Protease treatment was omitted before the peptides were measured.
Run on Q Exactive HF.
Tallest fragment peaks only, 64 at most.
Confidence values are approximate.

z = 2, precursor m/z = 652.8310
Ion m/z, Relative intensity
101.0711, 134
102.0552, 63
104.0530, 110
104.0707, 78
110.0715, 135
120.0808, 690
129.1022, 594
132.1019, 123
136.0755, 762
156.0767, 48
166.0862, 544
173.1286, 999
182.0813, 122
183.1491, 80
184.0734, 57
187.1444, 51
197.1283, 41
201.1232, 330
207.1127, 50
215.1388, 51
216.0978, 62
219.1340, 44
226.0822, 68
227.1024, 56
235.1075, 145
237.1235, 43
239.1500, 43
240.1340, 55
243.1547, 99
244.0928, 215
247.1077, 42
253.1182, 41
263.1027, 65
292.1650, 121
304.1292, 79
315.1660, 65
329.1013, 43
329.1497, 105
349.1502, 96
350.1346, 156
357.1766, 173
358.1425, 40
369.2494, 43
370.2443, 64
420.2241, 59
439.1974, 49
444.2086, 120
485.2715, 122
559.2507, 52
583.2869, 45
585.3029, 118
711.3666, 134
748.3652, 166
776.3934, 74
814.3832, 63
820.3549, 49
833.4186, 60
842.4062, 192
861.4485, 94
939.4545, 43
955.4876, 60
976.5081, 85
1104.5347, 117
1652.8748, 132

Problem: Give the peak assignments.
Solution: [(166.0862, "y1 +F"), (329.1497, "y2 +Y"), (585.3029, "y4 +KQ"), (748.3652, "y5 +Y"), (861.4485, "y6 +I"), (1104.5347, "y8 +NE"), (201.1232, "b2 +TV"), (315.1660, "b3 +N"), (444.2086, "b4 +E"), (976.5081, "b8"), (439.1974, "y3-18"), (173.1286, "a2"), (216.0978, "internal NE-28"), (226.0822, "internal NE-18"), (244.0928, "internal NE"), (292.1650, "internal YK"), (357.1766, "internal NEI"), (420.2241, "internal YKQ"), (583.2869, "internal YKQY"), (101.0711, "Imm-Q"), (102.0552, "Imm-E"), (120.0808, "Imm-F"), (136.0755, "Imm-Y")]

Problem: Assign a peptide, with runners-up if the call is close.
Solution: TVNEIYKQYF
Chance of being right: 99%
Other possibilities: none

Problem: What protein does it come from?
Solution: 2-iminobutanoate/2-iminopropanoate deaminase (RIDA, P52758, Homo sapiens), residues 91 to 100.

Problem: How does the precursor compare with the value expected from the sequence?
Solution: We calculate m/z 652.8297, so the error is +2.0 ppm.